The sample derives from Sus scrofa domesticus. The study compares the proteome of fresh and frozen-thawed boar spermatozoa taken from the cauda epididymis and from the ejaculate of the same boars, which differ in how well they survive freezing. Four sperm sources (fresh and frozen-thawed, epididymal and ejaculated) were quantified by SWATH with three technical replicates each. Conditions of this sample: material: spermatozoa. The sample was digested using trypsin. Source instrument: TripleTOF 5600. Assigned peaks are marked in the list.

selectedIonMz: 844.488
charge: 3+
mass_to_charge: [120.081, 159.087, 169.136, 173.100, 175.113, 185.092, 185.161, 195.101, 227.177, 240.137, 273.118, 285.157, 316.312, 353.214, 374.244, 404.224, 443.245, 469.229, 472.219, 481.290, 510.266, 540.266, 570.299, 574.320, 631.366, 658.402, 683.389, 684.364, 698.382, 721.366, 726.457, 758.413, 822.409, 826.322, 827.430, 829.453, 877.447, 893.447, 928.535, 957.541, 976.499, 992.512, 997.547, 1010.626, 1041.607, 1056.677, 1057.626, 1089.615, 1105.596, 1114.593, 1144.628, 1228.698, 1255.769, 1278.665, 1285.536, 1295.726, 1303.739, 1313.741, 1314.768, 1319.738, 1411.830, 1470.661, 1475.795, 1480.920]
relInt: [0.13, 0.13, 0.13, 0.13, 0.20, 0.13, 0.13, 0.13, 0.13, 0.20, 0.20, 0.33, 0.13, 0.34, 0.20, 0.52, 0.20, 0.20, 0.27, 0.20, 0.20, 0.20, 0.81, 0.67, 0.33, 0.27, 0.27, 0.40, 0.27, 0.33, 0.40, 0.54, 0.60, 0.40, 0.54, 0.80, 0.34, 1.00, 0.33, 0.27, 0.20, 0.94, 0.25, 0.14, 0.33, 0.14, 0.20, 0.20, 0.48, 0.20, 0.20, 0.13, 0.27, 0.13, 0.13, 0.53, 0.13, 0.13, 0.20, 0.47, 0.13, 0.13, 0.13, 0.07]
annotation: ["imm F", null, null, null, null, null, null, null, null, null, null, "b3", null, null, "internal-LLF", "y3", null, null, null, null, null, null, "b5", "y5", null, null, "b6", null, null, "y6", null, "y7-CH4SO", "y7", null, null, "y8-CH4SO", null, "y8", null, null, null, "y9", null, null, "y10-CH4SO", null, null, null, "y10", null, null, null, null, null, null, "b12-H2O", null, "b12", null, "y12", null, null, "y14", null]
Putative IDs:
#1 VGQWVLLFLGVTLLVATM(ox)GLTQR (prob. 0.99)
Mods: oxidation on M18
Chemical formula: C118H195N29O30S
Explained intensity: 49%
Neutral mass: 2530.442 Da